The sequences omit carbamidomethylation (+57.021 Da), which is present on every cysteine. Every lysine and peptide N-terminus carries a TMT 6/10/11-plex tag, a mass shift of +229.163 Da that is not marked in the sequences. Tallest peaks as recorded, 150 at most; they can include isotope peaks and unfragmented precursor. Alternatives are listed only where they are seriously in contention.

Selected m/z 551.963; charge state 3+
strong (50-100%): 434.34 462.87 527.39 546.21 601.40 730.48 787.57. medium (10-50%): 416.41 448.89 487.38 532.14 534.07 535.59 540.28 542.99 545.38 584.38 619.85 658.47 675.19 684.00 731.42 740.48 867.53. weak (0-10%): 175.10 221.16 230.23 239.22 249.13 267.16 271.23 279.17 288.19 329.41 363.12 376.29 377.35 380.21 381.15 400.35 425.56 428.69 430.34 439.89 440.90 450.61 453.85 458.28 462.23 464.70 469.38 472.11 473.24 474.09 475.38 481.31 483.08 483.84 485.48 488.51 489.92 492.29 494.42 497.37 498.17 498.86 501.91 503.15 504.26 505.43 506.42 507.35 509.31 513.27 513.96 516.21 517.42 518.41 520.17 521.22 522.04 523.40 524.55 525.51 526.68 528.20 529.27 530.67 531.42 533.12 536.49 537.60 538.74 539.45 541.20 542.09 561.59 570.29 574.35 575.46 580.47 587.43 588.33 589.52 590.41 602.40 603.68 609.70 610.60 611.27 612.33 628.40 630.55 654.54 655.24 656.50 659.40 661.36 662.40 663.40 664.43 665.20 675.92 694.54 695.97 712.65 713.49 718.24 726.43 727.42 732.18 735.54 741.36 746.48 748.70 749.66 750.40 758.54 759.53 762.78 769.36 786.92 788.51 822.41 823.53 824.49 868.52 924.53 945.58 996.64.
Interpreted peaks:
  175.10 y1
  288.19 y2
  487.38 y4
  601.40 y5
  730.48 y6
  867.53 y7
  434.34 y7(2+)
  996.64 y8
  329.41 b1
  545.38 b3
  658.47 b4
  787.57 b5
  924.53 b6
  462.87 b6(2+)
  684.00 b10(2+)
  740.48 b11(2+)
  489.92 y8-18(2+)
  517.42 a3
  416.41 y3 or b2
  527.39 b7(2+) or b3-18
  584.38 b8(2+) or y5-17
  619.85 y10(2+) or b9(2+)
  546.21 precursor-18(3+)
  488.51 y4 isotope
  602.40 y5 isotope
  659.40 b4 isotope
  731.42 y6 isotope
  788.51 b5 isotope
  868.52 y7 isotope
Peptide matches:
- VSELEHENAQLR: confident, 99%
PTMs: only the fixed ones | Molecular formula: C67[13C]4H117N20[15N]O24 | Calculated monoisotopic mass: 1652.8685 Da | Matched intensity: 63% | Bonds covered: 9 of 11 | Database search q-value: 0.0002 | Protein match: Centrosomal protein of 78 kDa (CEP78, Q5JTW2) | Residues: 484-495 | Observed mass: 1652.867 Da | Order not fixed by the main ion series: S2-E3, A9-Q10

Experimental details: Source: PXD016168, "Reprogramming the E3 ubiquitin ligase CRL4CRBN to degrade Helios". Sample species: Homo sapiens. Recorded for this sample: run type: fraction series; strain: Jurkat; material: cells; health: T-cell acute lymphoblastic leukemia cell line; time: 4 hours; tmt channels: vehicle (DMSO) x3, ALV1 1 µM, ALV2 1 µM; fraction: 18. Proteolytic enzyme: trypsin. The instrument in this experiment was Orbitrap Fusion Lumos; ions were fragmented by CID. Fragment masses are of low resolution, good to about 0.5 m/z.